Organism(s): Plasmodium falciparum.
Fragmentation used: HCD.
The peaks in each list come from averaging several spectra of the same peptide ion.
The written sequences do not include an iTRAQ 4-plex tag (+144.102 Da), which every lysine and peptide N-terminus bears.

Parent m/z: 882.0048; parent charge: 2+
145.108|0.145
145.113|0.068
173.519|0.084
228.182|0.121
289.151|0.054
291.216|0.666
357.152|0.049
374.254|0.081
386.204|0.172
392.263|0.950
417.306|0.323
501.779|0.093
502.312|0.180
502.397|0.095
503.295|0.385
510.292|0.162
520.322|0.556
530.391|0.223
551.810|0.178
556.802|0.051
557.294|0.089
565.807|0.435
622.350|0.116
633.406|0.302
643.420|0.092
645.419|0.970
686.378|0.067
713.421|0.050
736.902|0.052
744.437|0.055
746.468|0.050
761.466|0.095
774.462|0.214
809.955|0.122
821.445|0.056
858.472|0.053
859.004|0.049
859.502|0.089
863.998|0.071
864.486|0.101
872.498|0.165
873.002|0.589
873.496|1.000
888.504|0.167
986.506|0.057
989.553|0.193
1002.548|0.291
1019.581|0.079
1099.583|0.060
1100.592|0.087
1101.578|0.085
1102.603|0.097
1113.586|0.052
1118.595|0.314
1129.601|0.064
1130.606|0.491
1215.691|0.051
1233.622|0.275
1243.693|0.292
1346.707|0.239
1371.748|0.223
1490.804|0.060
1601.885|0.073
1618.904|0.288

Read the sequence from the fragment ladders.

The neutral mass of the precursor (m/z 882.0048, 2+) is 1761.995 Da.

y series, read from the C-terminus, starting from water plus a proton (19.018):
y1 291.216: +272.198 = K(+144.10)
y2 392.263: +101.047 = T
y3 520.322: +128.059 = Q
y4 633.406: +113.084 = L/I
y5 761.466: +128.060 = Q
y7 989.553: +228.087 = a gap that may be M + P, or N + N (this step gives no order)
y8 1118.595: +129.042 = E
y9 1233.622: +115.027 = D
y10 1346.707: +113.085 = L/I
Interval from the last y ion to the full peptide (MH+): 416.30 = K(+144.10) with the terminal +144.10

b series read N-terminus first; origin at a proton (1.007):
b1 417.306: +416.299 = K(+144.10) with the terminal +144.10
b2 530.391: +113.085 = L/I
b3 645.419: +115.028 = D
b4 774.462: +129.043 = E
b5 888.504: +114.042 = N
b6 1002.548: +114.044 = N
b7 1130.606: +128.058 = Q
b8 1243.693: +113.087 = L/I
b9 1371.748: +128.055 = Q
From the end of the b ladder to the whole peptide (MH+, less water): 373.24 = a gap that may be K(+144.10) + T (this step gives no order)

Assigned peptide KIDENNQIQTK, theoretical mass 1761.995 Da. Telling L from I takes more than these masses.

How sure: confident
Fragment ions: 291.216 = y1+ +K | 392.263 = y2+ +T | 520.322 = y3+ +Q | 633.406 = y4+ +I | 761.466 = y5+ +Q | 989.553 = y7+ +NN | 1118.595 = y8+ +E | 1233.622 = y9+ +D | 1346.707 = y10+ +I | 417.306 = b1+ +K | 530.391 = b2+ +I | 645.419 = b3+ +D | 774.462 = b4+ +E | 888.504 = b5+ +N | 1002.548 = b6+ +N | 501.779 = b6++ | 1130.606 = b7+ +Q | 565.807 = b7++ | 1243.693 = b8+ +I | 622.350 = b8++ | 1371.748 = b9+ +Q | 686.378 = b9++ | 736.902 = b10++ +T | 374.254 = y2-H2O+ | 502.312 = y3-H2O+ | 503.295 = y3-NH3+ | 744.437 = y5-NH3+ | 1100.592 = y8-H2O+ | 1101.578 = y8-NH3+ | 1113.586 = b7-NH3+ | 556.802 = b7-H2O++ | 557.294 = b7-NH3++ | 502.397 = a2+ | 746.468 = a4+ | 1102.603 = a7+ | 1215.691 = a8+ | 873.002 = prec-H2O++ | 873.496 = prec-NH3++ | 357.152 = internal NNQ | 145.108 = whole tag